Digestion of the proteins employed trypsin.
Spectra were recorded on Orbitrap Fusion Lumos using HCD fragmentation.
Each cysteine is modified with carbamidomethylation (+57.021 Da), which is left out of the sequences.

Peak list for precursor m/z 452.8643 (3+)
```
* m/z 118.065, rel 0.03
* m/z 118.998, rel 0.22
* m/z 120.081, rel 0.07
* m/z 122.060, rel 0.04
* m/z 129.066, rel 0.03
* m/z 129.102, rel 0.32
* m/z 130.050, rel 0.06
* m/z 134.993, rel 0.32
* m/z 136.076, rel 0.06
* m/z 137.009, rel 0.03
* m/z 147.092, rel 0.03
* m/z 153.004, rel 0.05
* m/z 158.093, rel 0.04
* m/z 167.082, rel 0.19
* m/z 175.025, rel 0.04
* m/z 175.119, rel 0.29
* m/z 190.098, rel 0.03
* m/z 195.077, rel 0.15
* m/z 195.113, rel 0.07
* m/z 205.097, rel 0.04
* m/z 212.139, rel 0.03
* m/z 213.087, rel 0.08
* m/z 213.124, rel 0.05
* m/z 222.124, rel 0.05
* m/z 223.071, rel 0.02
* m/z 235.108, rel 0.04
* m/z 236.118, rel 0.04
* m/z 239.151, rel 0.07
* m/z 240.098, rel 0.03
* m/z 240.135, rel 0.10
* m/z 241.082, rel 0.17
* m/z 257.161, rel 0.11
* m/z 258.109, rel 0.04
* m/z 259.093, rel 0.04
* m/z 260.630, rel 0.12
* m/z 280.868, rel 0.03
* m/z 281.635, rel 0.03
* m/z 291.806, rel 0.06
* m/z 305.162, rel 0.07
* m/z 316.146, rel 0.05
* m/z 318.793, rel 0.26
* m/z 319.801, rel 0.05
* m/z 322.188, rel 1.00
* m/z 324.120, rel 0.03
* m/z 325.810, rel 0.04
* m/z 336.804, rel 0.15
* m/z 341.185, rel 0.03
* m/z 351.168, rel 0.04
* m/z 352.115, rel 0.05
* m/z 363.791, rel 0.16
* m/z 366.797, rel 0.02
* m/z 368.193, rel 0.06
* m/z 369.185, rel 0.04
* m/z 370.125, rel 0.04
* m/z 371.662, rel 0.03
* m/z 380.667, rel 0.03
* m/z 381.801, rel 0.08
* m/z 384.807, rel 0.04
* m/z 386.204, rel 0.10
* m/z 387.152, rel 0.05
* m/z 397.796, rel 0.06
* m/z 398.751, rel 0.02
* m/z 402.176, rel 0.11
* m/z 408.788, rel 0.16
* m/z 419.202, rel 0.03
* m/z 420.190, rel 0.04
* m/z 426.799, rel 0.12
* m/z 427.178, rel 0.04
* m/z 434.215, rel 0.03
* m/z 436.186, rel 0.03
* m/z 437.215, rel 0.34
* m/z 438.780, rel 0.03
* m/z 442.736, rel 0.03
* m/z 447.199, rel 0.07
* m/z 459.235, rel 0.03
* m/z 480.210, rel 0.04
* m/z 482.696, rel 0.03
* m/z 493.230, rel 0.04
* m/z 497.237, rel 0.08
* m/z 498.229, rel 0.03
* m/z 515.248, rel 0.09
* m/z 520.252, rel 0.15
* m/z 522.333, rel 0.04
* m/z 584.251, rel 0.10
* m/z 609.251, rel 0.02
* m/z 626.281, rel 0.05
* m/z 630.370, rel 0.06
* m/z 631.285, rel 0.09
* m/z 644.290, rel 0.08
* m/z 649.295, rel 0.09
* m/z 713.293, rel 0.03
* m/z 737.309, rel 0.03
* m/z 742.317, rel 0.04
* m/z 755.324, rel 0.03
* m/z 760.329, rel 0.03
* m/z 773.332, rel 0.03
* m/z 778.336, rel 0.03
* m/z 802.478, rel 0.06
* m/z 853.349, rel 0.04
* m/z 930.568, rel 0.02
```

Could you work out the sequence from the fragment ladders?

With a charge of 3+, the precursor at m/z 452.8643 amounts to 1355.571 Da as a neutral molecule.

y series, reading in from the C-terminus, initial value water plus a proton (19.018):
y1 175.119: +156.101 = R
y2 322.188: +147.069 = F
y3 437.215: +115.027 = D
y4 584.251: +147.036 = M(+15.99)
y5 713.293: +129.042 = E
Delta mass, final y ion to intact peptide (MH+): 643.29 = a stretch of undetermined residues

Starting from a proton (1.007), the b series reads from the N-terminus:
b2 257.161: +256.154 = perhaps K + Q (order unknown)
b3 386.204: +129.043 = E
b4 515.248: +129.044 = E
b5 644.290: +129.042 = E
b6 773.332: +129.042 = E

Reading, N- to C-terminus: [gap 256.154]EEEEM(+15.99)DFR (unresolved stretches are given as masses).

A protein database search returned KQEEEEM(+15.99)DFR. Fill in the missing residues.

KQ accounts for the 256.154 gap (calc. 256.154).
Whole peptide: calculated 1355.566 Da, measured 1355.571.

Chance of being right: 0.99
Interpreted peaks: 322.188 -> y2, 437.215 -> y3, 175.119 -> y1, 520.252 -> y4-CH4SO, 257.161 -> b2, 584.251 -> y4, 386.204 -> b3, 240.135 -> b2-NH3, 649.295 -> y5-CH4SO, 515.248 -> b4, 497.237 -> b4-H2O, 644.290 -> b5, 305.162 -> y2-NH3, 239.151 -> b2-H2O, 120.081 -> b2-H2O++, 368.193 -> b3-H2O, 626.281 -> b5-H2O, 387.152 -> int(QEE), 158.093 -> y1-NH3, 420.190 -> y3-NH3, 778.336 -> y6-CH4SO, 755.324 -> b6-H2O, 713.293 -> y5, 773.332 -> b6, 419.202 -> y3-H2O